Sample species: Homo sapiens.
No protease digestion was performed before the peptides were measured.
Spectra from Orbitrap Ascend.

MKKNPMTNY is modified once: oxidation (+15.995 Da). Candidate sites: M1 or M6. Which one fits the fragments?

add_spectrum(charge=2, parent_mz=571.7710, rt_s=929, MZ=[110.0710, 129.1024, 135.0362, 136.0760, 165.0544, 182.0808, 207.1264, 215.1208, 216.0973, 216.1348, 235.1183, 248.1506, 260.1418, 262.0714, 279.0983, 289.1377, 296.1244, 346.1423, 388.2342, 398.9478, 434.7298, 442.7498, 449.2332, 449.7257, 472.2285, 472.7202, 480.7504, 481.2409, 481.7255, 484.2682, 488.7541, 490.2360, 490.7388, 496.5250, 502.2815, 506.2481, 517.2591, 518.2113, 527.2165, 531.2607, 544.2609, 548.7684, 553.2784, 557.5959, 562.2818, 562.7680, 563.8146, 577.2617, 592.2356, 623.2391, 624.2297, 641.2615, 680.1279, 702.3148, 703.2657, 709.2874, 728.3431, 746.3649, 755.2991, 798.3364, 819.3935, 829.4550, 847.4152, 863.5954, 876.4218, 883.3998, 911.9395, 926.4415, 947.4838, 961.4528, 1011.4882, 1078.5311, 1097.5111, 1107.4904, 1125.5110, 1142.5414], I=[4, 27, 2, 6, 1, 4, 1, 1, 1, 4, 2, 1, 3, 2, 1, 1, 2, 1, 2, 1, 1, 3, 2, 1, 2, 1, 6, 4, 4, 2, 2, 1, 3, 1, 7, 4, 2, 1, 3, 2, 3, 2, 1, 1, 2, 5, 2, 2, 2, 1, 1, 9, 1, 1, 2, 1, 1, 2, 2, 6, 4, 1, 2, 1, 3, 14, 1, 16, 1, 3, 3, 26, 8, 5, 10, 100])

The answer is M6, corresponding to MKKNPM[+15.9949]TNY. On the basis of b4 at 502.2815, y5 at 641.2615 and y7 at 883.3998, the site that fits is M6, not M1.

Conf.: 99%
Marked peaks: 883.40 = y7, 641.26 = y5, 502.28 = b4, 136.08 = imm Y, 562.77 = prec-18(2+), 481.24 = b8(2+), 506.25 = y8(2+), 819.39 = y7-64, 182.08 = y1, 260.14 = b2, 1011.49 = y8, 961.45 = b8, 577.26 = y5-64, 484.27 = b4-18, 746.36 = b6, 296.12 = y2, 755.30 = y6, 388.23 = b3, 472.23 = b8-18(2+), 847.42 = b7, 624.23 = y5-17, 623.24 = y5-18, 472.72 = b8-17(2+), 346.14 = int PM[+15.9949]T, 279.10 = y2-17